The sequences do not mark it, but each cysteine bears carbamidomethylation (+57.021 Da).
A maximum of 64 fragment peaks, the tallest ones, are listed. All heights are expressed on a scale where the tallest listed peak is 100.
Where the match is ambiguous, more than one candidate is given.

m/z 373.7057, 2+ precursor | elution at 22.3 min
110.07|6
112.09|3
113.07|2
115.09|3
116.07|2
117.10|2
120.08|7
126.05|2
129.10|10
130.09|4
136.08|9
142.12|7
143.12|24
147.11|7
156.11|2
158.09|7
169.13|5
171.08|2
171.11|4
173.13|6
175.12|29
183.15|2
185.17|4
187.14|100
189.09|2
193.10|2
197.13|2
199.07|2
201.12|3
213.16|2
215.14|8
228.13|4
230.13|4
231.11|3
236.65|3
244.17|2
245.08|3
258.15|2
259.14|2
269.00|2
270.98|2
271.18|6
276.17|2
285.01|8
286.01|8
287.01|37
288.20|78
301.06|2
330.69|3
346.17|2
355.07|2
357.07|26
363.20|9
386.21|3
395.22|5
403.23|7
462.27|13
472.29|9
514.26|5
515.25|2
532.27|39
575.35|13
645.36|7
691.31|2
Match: TLEQAGK [95%]
Mods: none; Chemical formula: C31H55N9O12; Monoisotopic mass: 745.3970 Da; Mass error: -0.2 ppm; Organism: Homo sapiens; Precursor neutral mass: 745.397 Da
Ions assigned:
| m/z | ion |
|---|---|
| 147.11 | y1 |
| 403.23 | y4 |
| 532.27 | y5 |
| 645.36 | y6 |
| 215.14 | b2 |
| 129.10 | y1-H2O |
| 130.09 | y1-NH3 |
| 258.15 | y3-NH3 |
| 386.21 | y4-NH3 |
| 514.26 | y5-H2O |
| 515.25 | y5-NH3 |
| 197.13 | b2-H2O |
| 187.14 | a2 |

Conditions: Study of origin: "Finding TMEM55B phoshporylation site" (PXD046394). The sample is from Homo sapiens. Sample details: strain: U2OS; material: cells; genotype: TMEM55B wild type-GFP expression (adenovirus); extract: GFP pull-down, gel band, chymotrypsin digest. Spectra were recorded on Orbitrap Fusion Lumos using HCD fragmentation.